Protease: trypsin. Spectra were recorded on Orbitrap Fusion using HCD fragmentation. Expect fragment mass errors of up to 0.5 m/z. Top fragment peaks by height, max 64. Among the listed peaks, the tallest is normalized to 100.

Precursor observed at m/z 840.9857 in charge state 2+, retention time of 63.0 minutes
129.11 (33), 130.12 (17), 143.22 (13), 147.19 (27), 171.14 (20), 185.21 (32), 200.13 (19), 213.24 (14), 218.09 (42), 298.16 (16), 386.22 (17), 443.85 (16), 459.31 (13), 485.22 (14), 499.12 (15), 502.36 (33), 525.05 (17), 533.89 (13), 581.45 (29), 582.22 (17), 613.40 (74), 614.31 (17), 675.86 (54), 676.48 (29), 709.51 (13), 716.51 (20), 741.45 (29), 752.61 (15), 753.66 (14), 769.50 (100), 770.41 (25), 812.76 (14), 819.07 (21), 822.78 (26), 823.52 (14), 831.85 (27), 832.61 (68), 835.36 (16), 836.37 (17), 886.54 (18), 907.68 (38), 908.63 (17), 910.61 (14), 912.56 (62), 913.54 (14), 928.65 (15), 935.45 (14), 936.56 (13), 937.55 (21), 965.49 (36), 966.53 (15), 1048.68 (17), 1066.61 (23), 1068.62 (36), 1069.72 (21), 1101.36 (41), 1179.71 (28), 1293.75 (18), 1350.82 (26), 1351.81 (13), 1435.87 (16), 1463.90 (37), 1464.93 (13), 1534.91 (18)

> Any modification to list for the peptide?
No, none to report.

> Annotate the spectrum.
y1 +K 147.19 | y2 +A 218.09 | y5 +NGI 502.36 | y7 +TI 716.51 | y9 +PV 912.56 | y11 +GV 1068.62 | b5 613.40 | b7 +GV 769.50 | b9 +PV 965.49 | b10 +T 1066.61 | b10 2+ 533.89 | b11 +I 1179.71 | b12 +N 1293.75 | b13 +G 1350.82 | b13 2+ 675.86 | b14 +I 1463.90 | b15 +A 1534.91 | y2-H2O 200.13 | y5-NH3 485.22 | b10-H2O 1048.68 | a1 129.11 | a7 741.45 | a9 937.55 | a14 1435.87 | p-H2O 2+ 831.85 | b5 isotope 614.31 | b7 isotope 770.41 | y9 isotope 913.54 | b9 isotope 966.53 | y11 isotope 1069.72 | b13 isotope 1351.81 | b14 isotope 1464.93

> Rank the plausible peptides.
RVEIDGVPVTINGIAK - 0.99

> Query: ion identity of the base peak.
m/z 769.50 = b7; the first 7 residues (RVEIDGV), charge 1+.

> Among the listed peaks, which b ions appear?
b5, b7, b9, b10, b11, b12, b13, b14 and b15.

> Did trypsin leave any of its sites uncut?
1 found, after R1.

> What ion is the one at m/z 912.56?
m/z 912.56, ion y9, the last 9 residues (PVTINGIAK), charge 1+.